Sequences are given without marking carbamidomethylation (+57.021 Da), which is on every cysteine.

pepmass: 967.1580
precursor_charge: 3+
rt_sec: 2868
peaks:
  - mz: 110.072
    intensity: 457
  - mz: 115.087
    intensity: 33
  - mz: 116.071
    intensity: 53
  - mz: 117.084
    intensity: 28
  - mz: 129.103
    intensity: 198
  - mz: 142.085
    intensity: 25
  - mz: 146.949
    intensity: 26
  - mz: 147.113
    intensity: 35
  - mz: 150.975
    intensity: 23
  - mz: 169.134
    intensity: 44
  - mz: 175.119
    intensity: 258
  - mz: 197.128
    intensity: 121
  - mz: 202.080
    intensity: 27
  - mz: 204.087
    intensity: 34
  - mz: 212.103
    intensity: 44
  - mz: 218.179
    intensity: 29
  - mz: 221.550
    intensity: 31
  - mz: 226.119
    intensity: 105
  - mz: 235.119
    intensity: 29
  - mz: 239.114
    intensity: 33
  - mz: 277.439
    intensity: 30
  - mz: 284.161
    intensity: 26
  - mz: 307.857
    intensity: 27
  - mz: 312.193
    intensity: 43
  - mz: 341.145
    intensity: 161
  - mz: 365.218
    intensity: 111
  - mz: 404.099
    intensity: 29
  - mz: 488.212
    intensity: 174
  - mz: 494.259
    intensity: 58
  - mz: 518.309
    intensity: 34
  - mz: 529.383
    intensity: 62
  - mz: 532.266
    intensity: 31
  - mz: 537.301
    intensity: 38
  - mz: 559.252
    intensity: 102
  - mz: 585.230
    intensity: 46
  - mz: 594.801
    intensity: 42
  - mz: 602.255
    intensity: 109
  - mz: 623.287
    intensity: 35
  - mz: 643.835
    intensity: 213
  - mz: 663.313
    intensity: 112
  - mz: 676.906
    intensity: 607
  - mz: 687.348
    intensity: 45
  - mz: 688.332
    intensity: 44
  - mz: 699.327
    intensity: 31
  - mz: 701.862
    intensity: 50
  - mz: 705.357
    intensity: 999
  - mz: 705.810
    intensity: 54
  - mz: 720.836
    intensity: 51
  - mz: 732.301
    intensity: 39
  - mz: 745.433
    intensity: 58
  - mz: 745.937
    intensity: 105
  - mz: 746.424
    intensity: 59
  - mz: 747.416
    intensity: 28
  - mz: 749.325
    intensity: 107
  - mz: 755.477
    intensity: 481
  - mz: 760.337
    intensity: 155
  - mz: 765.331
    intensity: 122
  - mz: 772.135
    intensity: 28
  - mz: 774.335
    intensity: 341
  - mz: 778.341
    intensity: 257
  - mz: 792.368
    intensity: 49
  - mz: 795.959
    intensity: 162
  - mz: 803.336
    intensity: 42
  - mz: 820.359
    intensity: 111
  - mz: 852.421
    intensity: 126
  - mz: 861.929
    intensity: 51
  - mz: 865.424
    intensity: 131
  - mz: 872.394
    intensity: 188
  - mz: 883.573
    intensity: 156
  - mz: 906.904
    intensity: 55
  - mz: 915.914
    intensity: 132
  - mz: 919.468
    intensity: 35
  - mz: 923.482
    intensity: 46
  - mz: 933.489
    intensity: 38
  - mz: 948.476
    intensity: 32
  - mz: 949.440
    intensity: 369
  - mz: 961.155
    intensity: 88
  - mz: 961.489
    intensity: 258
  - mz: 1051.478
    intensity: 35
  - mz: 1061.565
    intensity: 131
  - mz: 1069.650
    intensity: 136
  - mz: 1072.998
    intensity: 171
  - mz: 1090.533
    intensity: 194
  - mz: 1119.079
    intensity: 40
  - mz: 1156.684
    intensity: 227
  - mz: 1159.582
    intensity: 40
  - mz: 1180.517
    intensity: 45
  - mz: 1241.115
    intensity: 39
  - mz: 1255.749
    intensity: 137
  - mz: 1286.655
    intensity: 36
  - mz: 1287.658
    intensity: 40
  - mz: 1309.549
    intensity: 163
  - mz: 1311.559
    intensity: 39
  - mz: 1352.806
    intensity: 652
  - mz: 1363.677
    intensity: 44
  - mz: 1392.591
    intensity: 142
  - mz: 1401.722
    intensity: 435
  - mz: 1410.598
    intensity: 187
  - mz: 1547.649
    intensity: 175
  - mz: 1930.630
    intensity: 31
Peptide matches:
1. VYREDDTATEETHPVSWKPEIIKR (0.99)
Modified residues: none
Chemical formula: C128H199N35O42
Calculated monoisotopic mass: 2898.4512 Da
Explained intensity: 55%
Protein match: Pleiotropic regulator 1 (PLRG1, O43660)
Location: 488-511
Order taken from the database: V1-R3, E4-D5, T7-T9, P19-E20, I21-K23
Fragment matches:
immonium H	110.07
internal-PV-CO	169.13
y1	175.12
internal-PV	197.13
internal-HP	235.12
internal-TH	239.11
internal-PVS	284.16
y4	529.38
b5	663.31
y11²⁺	676.91
b12²⁺	705.81
y12²⁺	745.43
y6	755.48
b6-H2O	760.34
b13-H2O²⁺	765.33
b13²⁺	774.34
b6	778.34
y13²⁺	795.96
b15²⁺	872.39
y7	883.57
b16-H2O²⁺	906.90
b16²⁺	915.91
prec-H2O³⁺	961.16
prec-NH3³⁺	961.49
b9	1051.48
y18²⁺	1061.57
y8	1069.65
b18²⁺	1073.00
y19²⁺	1119.08
y9	1156.68
b10	1180.52
y21²⁺	1241.12
y10	1255.75
b11	1309.55
y11	1352.81
b12-H2O	1392.59
b12	1410.60
b13	1547.65

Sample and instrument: Organism: Homo sapiens. Experimental condition: material: bladder tissue; method: LC-MS/MS, Q Exactive HF. Proteins were cut into peptides with trypsin. The experiment used HCD for fragmentation.